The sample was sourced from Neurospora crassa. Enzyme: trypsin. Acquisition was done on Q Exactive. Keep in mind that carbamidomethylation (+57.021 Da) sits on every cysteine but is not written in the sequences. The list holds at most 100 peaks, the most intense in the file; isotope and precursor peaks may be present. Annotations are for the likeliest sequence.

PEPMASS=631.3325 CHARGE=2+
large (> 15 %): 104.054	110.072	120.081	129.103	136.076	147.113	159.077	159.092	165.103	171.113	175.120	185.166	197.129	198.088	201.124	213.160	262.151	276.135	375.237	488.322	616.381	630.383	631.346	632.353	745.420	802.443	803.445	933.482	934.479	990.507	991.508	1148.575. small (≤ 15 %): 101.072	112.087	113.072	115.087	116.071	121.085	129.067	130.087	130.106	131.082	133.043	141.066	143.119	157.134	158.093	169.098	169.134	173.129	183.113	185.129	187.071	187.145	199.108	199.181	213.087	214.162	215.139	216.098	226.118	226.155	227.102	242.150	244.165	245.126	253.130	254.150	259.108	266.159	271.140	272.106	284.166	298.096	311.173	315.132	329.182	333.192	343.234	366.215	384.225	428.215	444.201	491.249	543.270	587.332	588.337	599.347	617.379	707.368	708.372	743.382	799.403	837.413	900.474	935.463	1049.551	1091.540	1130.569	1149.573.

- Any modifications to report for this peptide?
  No modification to report.

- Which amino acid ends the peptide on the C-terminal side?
  R, that is, arginine.

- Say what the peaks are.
  101.072 (imm. Q), 104.054 (imm. M), 112.087 (imm. R-NH3), 143.119 (a2), 158.093 (y1-NH3), 171.113 (b2), 175.120 (y1), 198.088 (GTG-H2O internal), 216.098 (GTG internal), 244.165 (a3), 245.126 (y2-NH3), 254.150 (b3-H2O), 262.151 (y2), 311.173 (b4-H2O), 315.132 (GEQ internal), 329.182 (b4), 375.237 (y3), 428.215 (GEQL internal), 488.322 (y4), 599.347 (y5-NH3), 616.381 (y5), 617.379 (y5 M+1), 745.420 (y6), 802.443 (y7), 803.445 (y7 M+1), 933.482 (y8), 934.479 (y8 M+1), 990.507 (y9), 991.508 (y9 M+1), 1091.540 (y10), 1130.569 (y11-H2O), 1148.575 (y11), 1149.573 (y11 M+1)

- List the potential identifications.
  1) IGTGMGEQLLSR	99%

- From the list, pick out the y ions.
  y1, y2, y3, y4, y5, y6, y7, y8, y9, y10 and y11.